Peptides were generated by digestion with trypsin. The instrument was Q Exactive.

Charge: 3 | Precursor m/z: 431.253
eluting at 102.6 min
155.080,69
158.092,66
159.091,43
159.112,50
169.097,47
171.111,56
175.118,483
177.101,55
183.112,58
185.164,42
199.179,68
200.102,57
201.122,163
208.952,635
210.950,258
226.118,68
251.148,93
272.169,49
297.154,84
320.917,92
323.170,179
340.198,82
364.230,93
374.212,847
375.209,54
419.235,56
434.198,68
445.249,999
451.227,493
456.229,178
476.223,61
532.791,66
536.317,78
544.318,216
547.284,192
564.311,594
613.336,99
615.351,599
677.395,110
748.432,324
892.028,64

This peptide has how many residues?
14 residues in total.

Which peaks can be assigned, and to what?
y(5)+: 445.249
y(4)+: 374.212
y(7)+: 615.351
b(6)+: 564.311
b(5)+: 451.227
y(1)+: 175.118
b(8)+: 748.432
y(6)+: 544.318
b(6)-NH3+: 547.284
b(4)+: 323.170
b(7)+: 677.395
int PAQ: 297.154
a(6)+: 536.317
b(2)+: 155.080
b(5)-NH3+: 434.198
int GPA: 226.118
y(1)-NH3+: 158.092
int AQ: 200.102
int AV: 171.111
int PA: 169.097

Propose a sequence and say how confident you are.
PGPAQLLAVAGAAR, 99%

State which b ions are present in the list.
b2, b4, b5, b6, b7 and b8.

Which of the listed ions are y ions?
y1, y4, y5, y6 and y7.

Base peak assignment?
The ion y(5)+ accounts for m/z 445.249: the last 5 residues (AGAAR), charge 1+.